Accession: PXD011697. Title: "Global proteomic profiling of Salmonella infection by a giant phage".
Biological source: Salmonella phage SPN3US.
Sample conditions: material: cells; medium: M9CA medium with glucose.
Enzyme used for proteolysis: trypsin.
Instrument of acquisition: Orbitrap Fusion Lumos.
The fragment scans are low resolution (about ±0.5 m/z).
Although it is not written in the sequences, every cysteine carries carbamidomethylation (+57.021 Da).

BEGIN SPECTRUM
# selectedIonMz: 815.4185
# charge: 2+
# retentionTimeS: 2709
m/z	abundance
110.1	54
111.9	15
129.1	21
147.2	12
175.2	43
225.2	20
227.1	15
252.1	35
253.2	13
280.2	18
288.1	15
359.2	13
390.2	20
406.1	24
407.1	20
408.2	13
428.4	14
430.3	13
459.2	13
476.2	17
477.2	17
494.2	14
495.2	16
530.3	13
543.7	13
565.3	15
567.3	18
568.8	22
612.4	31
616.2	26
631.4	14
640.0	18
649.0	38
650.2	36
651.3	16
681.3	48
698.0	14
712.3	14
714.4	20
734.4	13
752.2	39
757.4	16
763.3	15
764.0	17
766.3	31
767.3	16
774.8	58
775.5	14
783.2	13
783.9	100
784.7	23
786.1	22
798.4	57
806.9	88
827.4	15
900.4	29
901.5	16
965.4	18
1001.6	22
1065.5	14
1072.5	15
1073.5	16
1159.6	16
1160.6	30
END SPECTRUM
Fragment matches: imm. H at 110.1 | y1 at 175.2 | b2-H2O at 252.1 | y2 at 288.1 | y3 at 359.2 | b3-NH3 at 390.2 | y4 at 430.3 | b4-H2O at 476.2 | b4 at 494.2 | b5 at 565.3 | y5 at 567.3 | y10++ at 568.8 | y11++ at 612.4 | y12++ at 681.3 | y6 at 714.4 | precursor-H2O++ at 806.9 | y7 at 827.4 | y9 at 1065.5
Peptide call: (+42.01)-LNHSATHLM(+15.99)HAALR (confidence 60%)
Observed mass: 1628.822 Da